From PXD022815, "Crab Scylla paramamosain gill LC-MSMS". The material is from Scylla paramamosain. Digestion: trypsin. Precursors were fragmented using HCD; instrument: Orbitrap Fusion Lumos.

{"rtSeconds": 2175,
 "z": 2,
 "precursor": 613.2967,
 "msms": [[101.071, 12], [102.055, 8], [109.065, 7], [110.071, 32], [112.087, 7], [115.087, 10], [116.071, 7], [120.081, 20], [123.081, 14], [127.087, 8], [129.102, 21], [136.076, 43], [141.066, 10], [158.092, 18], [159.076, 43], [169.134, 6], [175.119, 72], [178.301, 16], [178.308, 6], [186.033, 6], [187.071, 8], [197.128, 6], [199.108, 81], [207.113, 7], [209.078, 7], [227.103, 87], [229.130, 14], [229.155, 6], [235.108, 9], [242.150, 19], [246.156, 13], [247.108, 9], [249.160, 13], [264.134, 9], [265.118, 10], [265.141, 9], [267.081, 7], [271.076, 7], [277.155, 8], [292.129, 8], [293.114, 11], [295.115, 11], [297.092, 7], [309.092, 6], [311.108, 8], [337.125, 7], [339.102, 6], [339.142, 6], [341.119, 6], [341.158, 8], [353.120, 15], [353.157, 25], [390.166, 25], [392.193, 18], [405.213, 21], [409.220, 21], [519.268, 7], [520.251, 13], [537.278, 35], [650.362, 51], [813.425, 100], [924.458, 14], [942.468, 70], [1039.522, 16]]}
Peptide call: DAPEYLQYAR - confident, 99%
Mods: none
Chemical formula: C55H80N14O18
Precursor error: +1.1 ppm
Backbone bonds with an ion: 8 of 9
Source protein: Uncharacterized protein (O3P69_014359, A0AAW0TDI3)
Protein positions: 779-788
Taxon: Scylla paramamosain
Order not shown by the fragments: D1-A2
Fragment annotation: y1 at 175.119, y2 at 246.156, y3 at 409.220, y4 at 537.278, y5 at 650.362, y6 at 813.425, y7 at 942.468, y8 at 1039.522, b2 at 187.071, y1-NH3 at 158.092, y2-NH3 at 229.130, y3-NH3 at 392.193, y4-H2O at 519.268, y4-NH3 at 520.251, y7-H2O at 924.458, a2 at 159.076, int(PE-CO) at 199.108, int(YA-CO) at 207.113, int(PE) at 227.103, int(YA) at 235.108, int(LQ) at 242.150, int(YL-CO) at 249.160, int(QY-CO) at 264.134, int(EY-CO) at 265.118, int(YL) at 277.155, int(QY) at 292.129, int(EY) at 293.114, int(PEY) at 390.166, int(YLQ) at 405.213, Imm-Q at 101.071, Imm-E at 102.055, Imm-R-NH3 at 112.087, Imm-Y at 136.076